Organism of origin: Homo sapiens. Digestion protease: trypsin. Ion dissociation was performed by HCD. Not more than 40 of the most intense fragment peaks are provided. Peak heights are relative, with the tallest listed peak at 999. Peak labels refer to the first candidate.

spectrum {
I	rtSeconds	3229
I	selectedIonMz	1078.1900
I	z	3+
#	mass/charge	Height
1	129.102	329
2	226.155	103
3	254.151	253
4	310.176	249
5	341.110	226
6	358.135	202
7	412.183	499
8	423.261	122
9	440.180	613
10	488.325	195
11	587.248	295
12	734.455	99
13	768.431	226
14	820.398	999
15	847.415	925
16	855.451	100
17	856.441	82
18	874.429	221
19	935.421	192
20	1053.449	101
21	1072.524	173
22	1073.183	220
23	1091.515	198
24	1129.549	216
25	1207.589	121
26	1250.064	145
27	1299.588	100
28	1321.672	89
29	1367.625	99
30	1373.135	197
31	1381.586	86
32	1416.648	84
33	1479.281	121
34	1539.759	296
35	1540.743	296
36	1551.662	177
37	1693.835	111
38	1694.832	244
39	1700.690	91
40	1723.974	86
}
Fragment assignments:
820.398	y7
935.421	y8
1091.515	y10
1367.625	y12
1693.835	y15
847.415	y15(2+)
1250.064	y22(2+)
1299.588	y23(2+)
1373.135	y24(2+)
488.325	b4
734.455	b6
1539.759	b13
874.429	b15-NH3(2+)
1072.524	parent-NH3(3+)
226.155	internal PK
Peptide call: KFLVFVANFDENDPKTFEGVDPQTTSMR
How sure: probable, 90%
Lower-ranked matches: none close
Molecular formula: C145H218N36O46S
Calculated monoisotopic mass: 3231.5547 Da
Precursor error: -2.0 ppm
Explained intensity: 44%
Backbone bonds with an ion: 8 of 27
Protein: Rab GDP dissociation inhibitor alpha (GDI1, P31150)
Organism: Homo sapiens
Residues the ladder does not order: K1-V4, A7-D13, P14-T16, F17-E18, G19-V20, P22-R28